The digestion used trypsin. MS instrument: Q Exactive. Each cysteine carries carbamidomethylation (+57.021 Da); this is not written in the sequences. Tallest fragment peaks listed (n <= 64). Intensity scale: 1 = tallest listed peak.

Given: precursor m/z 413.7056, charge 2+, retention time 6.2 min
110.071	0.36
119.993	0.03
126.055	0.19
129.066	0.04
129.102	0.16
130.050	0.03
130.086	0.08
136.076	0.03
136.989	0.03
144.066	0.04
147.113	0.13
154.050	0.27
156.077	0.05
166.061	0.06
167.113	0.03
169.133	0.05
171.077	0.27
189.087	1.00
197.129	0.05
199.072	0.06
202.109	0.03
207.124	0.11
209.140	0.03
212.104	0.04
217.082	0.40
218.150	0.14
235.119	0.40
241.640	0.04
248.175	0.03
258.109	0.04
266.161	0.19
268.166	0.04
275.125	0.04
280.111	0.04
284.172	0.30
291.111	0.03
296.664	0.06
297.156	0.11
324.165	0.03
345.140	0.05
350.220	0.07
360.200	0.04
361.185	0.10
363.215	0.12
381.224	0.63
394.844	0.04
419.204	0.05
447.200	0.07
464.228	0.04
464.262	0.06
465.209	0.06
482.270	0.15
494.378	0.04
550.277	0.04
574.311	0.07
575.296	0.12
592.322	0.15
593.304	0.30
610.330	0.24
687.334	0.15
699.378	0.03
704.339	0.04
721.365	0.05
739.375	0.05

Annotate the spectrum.
110.07,immonium H
129.10,y1-H2O
130.09,y1-NH3
147.11,y1
189.09,a2
199.07,b2-H2O
207.12,int PH-CO
217.08,b2
235.12,int PH
241.64,y4^2
258.11,int EQ
266.16,y2-H2O
284.17,y2
296.66,y5-H2O^2
297.16,y5-NH3^2
345.14,b3
361.19,y6-H2O^2
363.22,y3-H2O
381.22,y3
464.23,int QTPH
464.26,y4-H2O
482.27,y4
592.32,y5-H2O
593.30,y5-NH3
610.33,y5
721.37,y6-H2O
739.38,y6

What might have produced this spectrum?
1) SEQTPHK [0.99]

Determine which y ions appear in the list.
y1, y2, y3, y4, y5 and y6.

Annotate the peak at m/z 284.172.
It is y2 at m/z 284.172: the last 2 residues (HK), charge 1+.

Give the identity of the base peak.
The signal at m/z 189.087 corresponds to a2, namely the first 2 residues (SE), charge 1+, minus CO.

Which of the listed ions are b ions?
b2 and b3.